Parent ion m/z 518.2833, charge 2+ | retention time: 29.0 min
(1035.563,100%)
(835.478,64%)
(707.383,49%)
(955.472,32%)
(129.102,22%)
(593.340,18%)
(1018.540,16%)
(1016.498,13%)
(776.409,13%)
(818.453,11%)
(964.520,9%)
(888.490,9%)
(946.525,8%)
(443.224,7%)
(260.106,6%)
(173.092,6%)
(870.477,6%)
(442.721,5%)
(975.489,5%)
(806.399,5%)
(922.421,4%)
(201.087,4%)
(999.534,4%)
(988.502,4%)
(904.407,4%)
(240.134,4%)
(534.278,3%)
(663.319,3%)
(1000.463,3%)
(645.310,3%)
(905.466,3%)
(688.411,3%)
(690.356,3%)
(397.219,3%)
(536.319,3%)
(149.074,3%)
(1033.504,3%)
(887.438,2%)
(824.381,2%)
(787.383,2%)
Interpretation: AEKNGTIRF, probability 0.99
Modified residues: none | Chemical formula: C45H74N14O14 | Calculated monoisotopic mass: 1034.5509 Da | Protein: Nucleoporin Nup37 (NUP37, Q8NFH4) | Residues: 184-192 | Observed mass: 1034.552 Da | Order taken from the database: T6-R8
Interpreted peaks:
- 1035.563: precursor
- 835.478: y7
- 707.383: y6
- 593.340: y5
- 818.453: y7-17
- 964.520: y8
- 443.224: b4
- 173.092: a2
- 870.477: b8
- 201.087: b2
- 690.356: y6-17
- 536.319: y4

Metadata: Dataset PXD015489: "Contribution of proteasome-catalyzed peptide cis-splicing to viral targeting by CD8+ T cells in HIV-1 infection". Material from Homo sapiens was analysed. Sample details: strain: C8166; material: T cell line cells; treatment: uninfected; extract: HLA class I-bound peptides (W6/32 immunoprecipitation). The peptides went into the measurement without being digested by a protease. Spectrometer: Orbitrap Fusion Lumos.